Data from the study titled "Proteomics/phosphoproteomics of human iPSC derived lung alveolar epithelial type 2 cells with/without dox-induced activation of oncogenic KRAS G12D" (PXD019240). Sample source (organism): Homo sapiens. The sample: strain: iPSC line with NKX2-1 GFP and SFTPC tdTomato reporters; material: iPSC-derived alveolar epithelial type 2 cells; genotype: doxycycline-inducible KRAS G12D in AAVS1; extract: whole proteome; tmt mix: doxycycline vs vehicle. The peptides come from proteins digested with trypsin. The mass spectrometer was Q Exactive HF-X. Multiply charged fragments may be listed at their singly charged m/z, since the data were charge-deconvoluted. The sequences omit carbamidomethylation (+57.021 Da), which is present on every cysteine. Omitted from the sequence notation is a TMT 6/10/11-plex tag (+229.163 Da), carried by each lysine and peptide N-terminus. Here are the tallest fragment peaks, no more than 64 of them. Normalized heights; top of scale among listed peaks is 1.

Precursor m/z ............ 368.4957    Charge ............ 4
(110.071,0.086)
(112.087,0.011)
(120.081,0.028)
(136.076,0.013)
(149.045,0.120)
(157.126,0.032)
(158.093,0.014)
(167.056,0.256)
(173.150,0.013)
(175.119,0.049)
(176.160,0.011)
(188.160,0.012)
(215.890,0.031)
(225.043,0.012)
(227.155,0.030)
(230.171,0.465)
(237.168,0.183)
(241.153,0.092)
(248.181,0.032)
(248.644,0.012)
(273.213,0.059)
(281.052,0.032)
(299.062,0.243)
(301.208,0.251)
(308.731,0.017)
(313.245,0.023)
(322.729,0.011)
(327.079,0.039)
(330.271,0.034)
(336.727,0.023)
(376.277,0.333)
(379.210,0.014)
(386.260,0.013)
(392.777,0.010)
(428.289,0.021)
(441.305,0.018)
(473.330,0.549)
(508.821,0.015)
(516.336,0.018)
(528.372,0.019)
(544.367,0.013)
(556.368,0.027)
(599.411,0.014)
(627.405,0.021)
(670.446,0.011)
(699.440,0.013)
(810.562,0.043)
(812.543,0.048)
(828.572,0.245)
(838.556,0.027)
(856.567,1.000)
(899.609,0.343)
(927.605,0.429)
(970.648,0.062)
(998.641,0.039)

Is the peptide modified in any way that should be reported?
No, none to report.

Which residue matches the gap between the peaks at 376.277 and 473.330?
Observed difference: 97.053. Matching residue: proline (P). Residue mass: 97.053.

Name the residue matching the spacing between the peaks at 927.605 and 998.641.
Between the peaks lies a gap of 71.036, matching alanine (A), for which the residue mass is 71.037.

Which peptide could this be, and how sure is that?
1) APTKAAPK (98%)

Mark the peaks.
230.171 intact tag, 237.168 y2^2, 273.213 a1, 301.208 b1, 376.277 y1, 473.330 y2, 544.367 y3, 556.368 int PTK, 627.405 int PTKA, 828.572 a4, 838.556 b4-H2O, 856.567 b4, 899.609 a5, 927.605 b5, 970.648 a6, 998.641 b6

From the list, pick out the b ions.
b1, b4, b5 and b6.

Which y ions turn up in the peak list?
y1, y2 and y3.